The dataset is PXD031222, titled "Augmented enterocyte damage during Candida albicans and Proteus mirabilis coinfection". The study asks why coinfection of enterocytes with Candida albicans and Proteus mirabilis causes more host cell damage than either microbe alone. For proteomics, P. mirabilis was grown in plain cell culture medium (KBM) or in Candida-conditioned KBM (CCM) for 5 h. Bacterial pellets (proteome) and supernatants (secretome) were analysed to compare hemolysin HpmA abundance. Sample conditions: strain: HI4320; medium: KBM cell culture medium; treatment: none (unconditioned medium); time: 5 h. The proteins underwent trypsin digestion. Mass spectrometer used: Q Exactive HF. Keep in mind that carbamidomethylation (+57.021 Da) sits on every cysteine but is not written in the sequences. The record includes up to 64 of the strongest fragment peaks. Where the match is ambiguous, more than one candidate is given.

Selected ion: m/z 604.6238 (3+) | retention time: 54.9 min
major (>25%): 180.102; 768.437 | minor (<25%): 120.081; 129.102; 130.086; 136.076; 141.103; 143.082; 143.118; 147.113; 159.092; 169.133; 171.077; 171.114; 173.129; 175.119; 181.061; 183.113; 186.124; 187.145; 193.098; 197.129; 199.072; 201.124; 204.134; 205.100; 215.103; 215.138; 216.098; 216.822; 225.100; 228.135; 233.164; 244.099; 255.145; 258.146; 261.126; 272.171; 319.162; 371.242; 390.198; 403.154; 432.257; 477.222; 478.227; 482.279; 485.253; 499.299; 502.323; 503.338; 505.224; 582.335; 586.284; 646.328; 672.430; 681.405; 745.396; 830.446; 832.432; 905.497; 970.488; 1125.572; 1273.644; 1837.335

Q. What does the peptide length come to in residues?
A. Number of residues: 15.

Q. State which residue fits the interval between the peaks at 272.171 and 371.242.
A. The two peaks differ by 99.071; this matches valine (V), residue mass 99.068.

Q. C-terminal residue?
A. It is arginine (R).

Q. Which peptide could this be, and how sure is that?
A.
- LM(+15.99)SQFGYHSVM(+15.99)QVPR, probability 0.99

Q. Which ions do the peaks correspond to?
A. y_1 +R at 175.12 | y_2 +P at 272.17 | y_3 +V at 371.24 | y_3^2+ at 186.12 | y_4 +Q at 499.30 | y_5 +M(+15.99) at 646.33 | y_6 +V at 745.40 | y_7 +S at 832.43 | y_8^2+ +H at 485.25 | b_2 +LM(+15.99) at 261.13 | y_2-NH3 at 255.15 | y_4-NH3 at 482.28 | y_5-CH4SO at 582.34 | y_6-CH4SO at 681.41 | y_7-CH4SO at 768.44 | y_8-CH4SO at 905.50 | y_10-CH4SO at 1125.57 | y_10-H2O^2+ at 586.28 | b_2-CH4SO at 197.13 | imm(F) at 120.08 | imm(Y) at 136.08

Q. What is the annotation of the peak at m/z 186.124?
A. m/z 186.124 represents y_3^2+, namely the last 3 residues (VPR), charge 2+.

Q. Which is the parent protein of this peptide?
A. Large ribosomal subunit protein uL5 (rplE, B4F1J6, Proteus mirabilis), residues 16 to 30.

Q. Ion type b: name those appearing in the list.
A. b2.